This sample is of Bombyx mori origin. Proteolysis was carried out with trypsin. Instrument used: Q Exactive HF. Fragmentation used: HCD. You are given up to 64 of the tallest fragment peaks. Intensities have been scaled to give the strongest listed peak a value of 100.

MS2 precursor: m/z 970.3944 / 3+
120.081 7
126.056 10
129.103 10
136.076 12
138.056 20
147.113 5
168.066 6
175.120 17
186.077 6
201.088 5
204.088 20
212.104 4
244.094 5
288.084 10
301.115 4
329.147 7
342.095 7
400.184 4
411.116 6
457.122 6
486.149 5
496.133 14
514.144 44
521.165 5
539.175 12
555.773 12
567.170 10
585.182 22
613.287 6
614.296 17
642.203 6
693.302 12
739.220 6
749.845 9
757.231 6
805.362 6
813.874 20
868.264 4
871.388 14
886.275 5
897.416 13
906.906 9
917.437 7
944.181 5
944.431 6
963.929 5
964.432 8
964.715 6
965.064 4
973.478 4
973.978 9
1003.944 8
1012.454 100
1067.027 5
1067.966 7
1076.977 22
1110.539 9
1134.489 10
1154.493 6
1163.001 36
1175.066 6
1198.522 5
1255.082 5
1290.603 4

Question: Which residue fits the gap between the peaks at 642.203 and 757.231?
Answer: The difference is 115.028, which corresponds to aspartate (D), residue mass 115.027.

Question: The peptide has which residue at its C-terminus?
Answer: The residue is arginine (R).

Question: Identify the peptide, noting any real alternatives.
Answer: [-17.0265]-QDDDGAGDEPNADQLC[+57.0215]DGRPADEYFR
Confidence: 99%
Could also be: -

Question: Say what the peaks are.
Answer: 120.081 (imm(F)) | 136.076 (imm(Y)) | 175.120 (y1) | 212.104 (int. PN) | 244.094 (int. DQ) | 288.084 (int. DDG) | 301.115 (int. NAD) | 342.095 (b3) | 457.122 (b4) | 486.149 (a5) | 496.133 (b5-18) | 514.144 (b5) | 555.773 (y9^2) | 567.170 (b6-18) | 585.182 (b6) | 613.287 (y10^2) | 614.296 (y4) | 642.203 (b7) | 693.302 (y11^2) | 739.220 (b8-18) | 749.845 (y12^2) | 757.231 (b8) | 805.362 (y13-17^2) | 813.874 (y13^2) | 868.264 (b9-18) | 871.388 (y14^2) | 886.275 (b9) | 897.416 (y7) | 906.906 (y15^2) | 963.929 (y16^2) | 964.432 (y16^2 13C) | 964.715 (precursor-17^3) | 1003.944 (y17-17^2) | 1012.454 (y17^2) | 1067.966 (y18-18^2) | 1076.977 (y18^2) | 1110.539 (y9) | 1134.489 (y19^2) | 1154.493 (y20-17^2) | 1163.001 (y20^2) | 1198.522 (y21^2)

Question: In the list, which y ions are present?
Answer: y1, y4, y7, y9, y10, y11, y12, y13, y14, y15, y16, y17, y18, y19, y20 and y21.

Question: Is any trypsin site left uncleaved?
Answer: Zero.

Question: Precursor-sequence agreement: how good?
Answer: Computed m/z 970.3899, giving +4.7 ppm error.

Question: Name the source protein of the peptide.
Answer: Very low-density lipoprotein receptor isoform 3 (Q1HQA4), residues 27 to 52 (shared; other genes: 1).